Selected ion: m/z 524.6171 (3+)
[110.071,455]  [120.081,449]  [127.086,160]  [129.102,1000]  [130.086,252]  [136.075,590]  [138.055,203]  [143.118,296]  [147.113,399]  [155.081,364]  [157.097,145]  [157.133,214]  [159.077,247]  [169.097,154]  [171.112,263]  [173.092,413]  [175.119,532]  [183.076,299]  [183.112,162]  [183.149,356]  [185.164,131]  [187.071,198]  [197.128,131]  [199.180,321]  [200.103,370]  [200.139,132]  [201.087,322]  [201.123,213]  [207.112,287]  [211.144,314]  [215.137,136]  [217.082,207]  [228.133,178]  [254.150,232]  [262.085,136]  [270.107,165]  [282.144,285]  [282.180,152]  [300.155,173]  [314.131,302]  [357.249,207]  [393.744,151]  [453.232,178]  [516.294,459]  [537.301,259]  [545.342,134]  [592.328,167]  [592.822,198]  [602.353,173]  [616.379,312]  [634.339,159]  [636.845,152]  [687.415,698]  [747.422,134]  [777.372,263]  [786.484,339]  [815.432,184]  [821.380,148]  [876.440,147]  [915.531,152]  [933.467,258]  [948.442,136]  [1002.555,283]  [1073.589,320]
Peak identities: 175.119 [y1]; 545.342 [y4]; 616.379 [y5]; 687.415 [y6]; 786.484 [y7]; 393.744 [y7^2+]; 915.531 [y8]; 1002.555 [y9]; 1073.589 [y10]; 537.301 [y10^2+]; 636.845 [y12^2+]; 201.087 [b2]; 300.155 [b3]; 200.139 [y3-17^2+]; 592.328 [y11-18^2+]; 592.822 [y11-17^2+]; 183.076 [b2-18]; 282.144 [b3-18]; 173.092 [a2]
Rank 1: EAVAQASEVAAEIKR, probability 99%
Precursor mass error: -1.3 ppm; Intensity explained: 31%; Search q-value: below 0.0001; Neutral mass: 1570.829 Da; Order taken from the database: E1-A2, A4-Q5, E12-K14

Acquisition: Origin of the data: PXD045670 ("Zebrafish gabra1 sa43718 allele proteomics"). The sample originates from Danio rerio. Sample conditions: material: whole brain homogenate. Protein cleavage by trypsin. The mass spectrometer was Q Exactive.